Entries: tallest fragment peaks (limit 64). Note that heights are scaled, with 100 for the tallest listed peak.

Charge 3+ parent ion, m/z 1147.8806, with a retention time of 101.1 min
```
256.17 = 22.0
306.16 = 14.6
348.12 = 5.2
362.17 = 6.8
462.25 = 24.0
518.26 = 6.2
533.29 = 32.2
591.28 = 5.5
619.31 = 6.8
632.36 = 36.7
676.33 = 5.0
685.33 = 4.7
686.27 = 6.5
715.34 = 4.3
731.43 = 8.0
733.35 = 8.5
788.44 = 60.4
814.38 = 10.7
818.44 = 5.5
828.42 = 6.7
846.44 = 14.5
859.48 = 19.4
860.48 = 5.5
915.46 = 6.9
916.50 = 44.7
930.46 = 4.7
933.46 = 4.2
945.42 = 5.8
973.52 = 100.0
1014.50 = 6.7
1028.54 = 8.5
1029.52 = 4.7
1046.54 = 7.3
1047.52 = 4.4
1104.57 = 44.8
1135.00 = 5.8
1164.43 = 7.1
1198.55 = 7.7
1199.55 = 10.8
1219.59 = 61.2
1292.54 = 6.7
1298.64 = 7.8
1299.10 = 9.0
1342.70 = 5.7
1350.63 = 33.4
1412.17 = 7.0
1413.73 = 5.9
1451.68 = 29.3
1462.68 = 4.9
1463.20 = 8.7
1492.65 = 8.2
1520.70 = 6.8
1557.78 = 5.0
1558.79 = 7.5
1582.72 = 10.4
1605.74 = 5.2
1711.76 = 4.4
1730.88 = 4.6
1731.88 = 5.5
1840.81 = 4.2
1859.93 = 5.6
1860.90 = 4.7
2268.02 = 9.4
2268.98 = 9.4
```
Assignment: GVVFDTGGISIKPAAGMEEMTMDMGGAGVVAGVMR
Match probability: 0.99
Monoisotopic mass: 3440.6271 Da | Error: -2.1 ppm | Intensity explained: 79% | Bond coverage: 25 of 34 | Protein match: Probable cytosol aminopeptidase (pepA, A1B0H0) | Protein positions: 297-331 | Protein's organism: Paracoccus denitrificans | Observed mass: 3440.620 Da | Residues whose order the peaks leave open: G1-V3, F4-D5, P13-M17, G32-V33, M34-R35
Peaks accounted for:
```
256.17 = 22.0 = b3
306.16 = 14.6 = y2
348.12 = 5.2 = int(TMD)
362.17 = 6.8 = int(VFD)
462.25 = 24.0 = y4
518.26 = 6.2 = b5
533.29 = 32.2 = y5
591.28 = 5.5 = ?
619.31 = 6.8 = b6
632.36 = 36.7 = y6
676.33 = 5.0 = b7
685.33 = 4.7 = ?
686.27 = 6.5 = ?
715.34 = 4.3 = b8-H2O
731.43 = 8.0 = y7
733.35 = 8.5 = b8
788.44 = 60.4 = y8
814.38 = 10.7 = ?
818.44 = 5.5 = a9
828.42 = 6.7 = b9-H2O
846.44 = 14.5 = b9
859.48 = 19.4 = y9
860.48 = 5.5 = ?
915.46 = 6.9 = b10-H2O
916.50 = 44.7 = y10
930.46 = 4.7 = b19++
933.46 = 4.2 = b10
945.42 = 5.8 = ?
973.52 = 100.0 = y11
1014.50 = 6.7 = ?
1028.54 = 8.5 = b11-H2O
1029.52 = 4.7 = ?
1046.54 = 7.3 = ?
1047.52 = 4.4 = ?
1104.57 = 44.8 = y12
1135.00 = 5.8 = ?
1164.43 = 7.1 = ?
1198.55 = 7.7 = y24++
1199.55 = 10.8 = ?
1219.59 = 61.2 = y13
1292.54 = 6.7 = ?
1298.64 = 7.8 = ?
1299.10 = 9.0 = ?
1342.70 = 5.7 = ?
1350.63 = 33.4 = y14
1412.17 = 7.0 = y29++
1413.73 = 5.9 = ?
1451.68 = 29.3 = y15
1462.68 = 4.9 = ?
1463.20 = 8.7 = ?
1492.65 = 8.2 = ?
1520.70 = 6.8 = ?
1557.78 = 5.0 = ?
1558.79 = 7.5 = ?
1582.72 = 10.4 = y16
1605.74 = 5.2 = ?
1711.76 = 4.4 = y17
1730.88 = 4.6 = b18
1731.88 = 5.5 = b18 isotope
1840.81 = 4.2 = y18
1859.93 = 5.6 = b19
1860.90 = 4.7 = ?
2268.02 = 9.4 = y23
2268.98 = 9.4 = ?
```

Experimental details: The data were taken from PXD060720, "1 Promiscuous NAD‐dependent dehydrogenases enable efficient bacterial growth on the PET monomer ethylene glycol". Sample organism: Paracoccus denitrificans SD1. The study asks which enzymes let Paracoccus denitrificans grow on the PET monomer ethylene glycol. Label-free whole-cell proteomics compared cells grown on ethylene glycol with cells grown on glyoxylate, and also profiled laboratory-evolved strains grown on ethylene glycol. The proteins underwent trypsin digestion. Setup: Orbitrap Exploris 480, HCD.